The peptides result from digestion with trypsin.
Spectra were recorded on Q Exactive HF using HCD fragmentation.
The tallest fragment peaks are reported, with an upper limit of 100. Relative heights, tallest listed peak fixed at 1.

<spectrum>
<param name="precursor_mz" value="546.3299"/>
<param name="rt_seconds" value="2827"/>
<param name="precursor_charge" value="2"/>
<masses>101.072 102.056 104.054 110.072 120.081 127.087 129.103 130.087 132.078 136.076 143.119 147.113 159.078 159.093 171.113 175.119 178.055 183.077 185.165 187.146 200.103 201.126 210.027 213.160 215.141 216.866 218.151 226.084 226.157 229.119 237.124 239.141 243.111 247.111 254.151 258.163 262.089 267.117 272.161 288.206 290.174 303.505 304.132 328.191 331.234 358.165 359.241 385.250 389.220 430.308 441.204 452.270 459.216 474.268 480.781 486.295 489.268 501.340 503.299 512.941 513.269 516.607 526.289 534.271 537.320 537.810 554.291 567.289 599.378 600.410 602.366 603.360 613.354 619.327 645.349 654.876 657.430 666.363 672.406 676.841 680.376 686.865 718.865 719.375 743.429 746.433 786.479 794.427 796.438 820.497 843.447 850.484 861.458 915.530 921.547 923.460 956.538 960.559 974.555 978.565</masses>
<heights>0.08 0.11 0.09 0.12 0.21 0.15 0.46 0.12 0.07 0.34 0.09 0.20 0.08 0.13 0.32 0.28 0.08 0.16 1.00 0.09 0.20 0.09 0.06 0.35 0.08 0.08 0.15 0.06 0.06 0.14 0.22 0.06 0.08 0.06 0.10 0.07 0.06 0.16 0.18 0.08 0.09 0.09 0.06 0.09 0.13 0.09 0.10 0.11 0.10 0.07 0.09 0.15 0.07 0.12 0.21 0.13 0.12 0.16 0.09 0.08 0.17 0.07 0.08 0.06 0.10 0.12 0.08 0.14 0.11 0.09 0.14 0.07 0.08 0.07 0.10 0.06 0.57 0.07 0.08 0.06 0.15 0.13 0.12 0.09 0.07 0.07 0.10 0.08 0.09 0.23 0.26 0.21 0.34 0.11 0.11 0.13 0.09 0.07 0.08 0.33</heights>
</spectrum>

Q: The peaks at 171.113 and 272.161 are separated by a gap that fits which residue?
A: That is a gap of 101.048, so it matches threonine (T) (residue mass 101.048).

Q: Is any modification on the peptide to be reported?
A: No, none.

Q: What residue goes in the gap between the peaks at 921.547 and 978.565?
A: Spacing 57.018 -> glycine (G), residue mass 57.021.

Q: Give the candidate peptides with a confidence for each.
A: {"IGTYGVAVLAK": "99%"}

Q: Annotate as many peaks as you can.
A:
y1-H2O: 129.103
y1-NH3: 130.087
imm. Y: 136.076
a2: 143.119
y1: 147.113
b2: 171.113
y2-NH3: 201.126
y2: 218.151
b3-H2O: 254.151
b3: 272.161
y3: 331.234
y4: 430.308
y9-H2O(2+): 452.270
y10-H2O(2+): 480.781
y5: 501.340
prec-H2O(2+): 537.320
prec-NH3(2+): 537.810
y6: 600.410
y7: 657.430
y8: 820.497
y9: 921.547
y10-H2O: 960.559
y10: 978.565

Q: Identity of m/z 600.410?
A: m/z 600.410 is assigned as y6, that is, the last 6 residues (VAVLAK), charge 1+.

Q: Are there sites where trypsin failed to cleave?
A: No site was missed.

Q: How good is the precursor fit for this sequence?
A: Calc. m/z 546.3266, error +6.0 ppm.